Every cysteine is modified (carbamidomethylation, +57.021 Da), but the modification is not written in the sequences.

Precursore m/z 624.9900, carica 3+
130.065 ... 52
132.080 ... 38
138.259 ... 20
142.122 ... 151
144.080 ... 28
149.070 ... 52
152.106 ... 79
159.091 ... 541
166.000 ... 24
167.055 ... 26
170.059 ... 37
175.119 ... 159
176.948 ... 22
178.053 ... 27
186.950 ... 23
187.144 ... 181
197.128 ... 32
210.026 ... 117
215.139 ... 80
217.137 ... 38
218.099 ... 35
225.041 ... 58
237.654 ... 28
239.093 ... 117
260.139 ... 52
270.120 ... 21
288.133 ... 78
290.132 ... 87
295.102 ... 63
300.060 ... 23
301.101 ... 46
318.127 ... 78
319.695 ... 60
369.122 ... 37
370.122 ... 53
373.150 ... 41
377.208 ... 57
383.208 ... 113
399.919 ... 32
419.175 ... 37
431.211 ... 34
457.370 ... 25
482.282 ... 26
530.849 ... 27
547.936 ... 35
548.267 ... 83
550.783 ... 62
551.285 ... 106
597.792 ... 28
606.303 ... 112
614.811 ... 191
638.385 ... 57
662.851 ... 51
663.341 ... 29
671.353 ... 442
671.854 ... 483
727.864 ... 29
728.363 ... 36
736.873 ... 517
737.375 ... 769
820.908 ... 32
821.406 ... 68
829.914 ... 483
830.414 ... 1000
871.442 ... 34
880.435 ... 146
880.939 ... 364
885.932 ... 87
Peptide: LTWMIQAFEDRGHLR
How sure: confident, 99%
Elemental formula: C84H129N25O22S
Precursor mass error: +0.9 ppm
Explained intensity: 61%
Cleavages seen: 10 of 14
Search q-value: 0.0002
Assigned peaks:
y1 175.119
y4 482.282
y5 638.385
y5 2+ 319.695
y6 2+ 377.208
y9 2+ 550.783
y10 2+ 614.811
y11 2+ 671.353
y12 2+ 736.873
y13 2+ 829.914
y14 2+ 880.435
b2 215.139
y10-NH3 2+ 606.303
y12-H2O 2+ 727.864
y12-NH3 2+ 728.363
y13-H2O 2+ 820.908
y13-NH3 2+ 821.406
b2-H2O 197.128
b3-H2O 383.208
a2 187.144
int(TW-CO) 260.139
int(TW) 288.133
int(WM-CO) 290.132
int(WM) 318.127
int(TWM) 419.175
int(WMI) 431.211
Imm-W 159.091
y11 2+ M+1 671.854
y12 2+ M+1 737.375

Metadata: The study's record names Leishmania tarentolae and Trypanosoma cruzi cruzi. enzyme=trypsin. Instrument used: Q Exactive.